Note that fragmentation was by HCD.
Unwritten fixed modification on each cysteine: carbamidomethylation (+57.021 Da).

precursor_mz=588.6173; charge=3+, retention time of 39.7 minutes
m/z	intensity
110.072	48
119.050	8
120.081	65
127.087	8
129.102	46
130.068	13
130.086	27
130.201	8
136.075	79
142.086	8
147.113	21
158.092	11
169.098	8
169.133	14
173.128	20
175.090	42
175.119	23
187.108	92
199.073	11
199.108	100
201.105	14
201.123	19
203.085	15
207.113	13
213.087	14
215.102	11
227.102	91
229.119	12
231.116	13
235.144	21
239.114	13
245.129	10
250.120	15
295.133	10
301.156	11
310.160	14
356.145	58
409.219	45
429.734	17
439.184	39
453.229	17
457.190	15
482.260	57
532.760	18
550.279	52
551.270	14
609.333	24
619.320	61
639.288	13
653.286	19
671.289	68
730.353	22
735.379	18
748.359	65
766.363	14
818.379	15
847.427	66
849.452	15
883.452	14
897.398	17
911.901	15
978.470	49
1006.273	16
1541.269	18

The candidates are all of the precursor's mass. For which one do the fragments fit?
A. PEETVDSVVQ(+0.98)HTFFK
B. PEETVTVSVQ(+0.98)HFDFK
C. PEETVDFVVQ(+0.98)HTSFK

Best fit: C
The counts of b and y ions that match are 5 for A, 4 for B and 10 for C.

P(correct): 0.90
Matched peaks: 110.072 (Imm-H); 120.081 (Imm-F); 129.102 (y1-H2O); 130.086 (y1-NH3); 147.113 (y1); 173.128 (int TV-CO); 187.108 (int VD-CO); 199.108 (a2); 201.123 (int TV); 215.102 (int VD); 227.102 (b2); 229.119 (int VQ(+0.98)); 239.114 (int HT); 301.156 (y5-H2O++); 310.160 (y5++); 356.145 (b3); 439.184 (b4-H2O); 457.190 (b4); 482.260 (y4); 619.320 (y5); 653.286 (b6-H2O); 671.289 (b6); 730.353 (y6-H2O); 748.359 (y6); 847.427 (y7)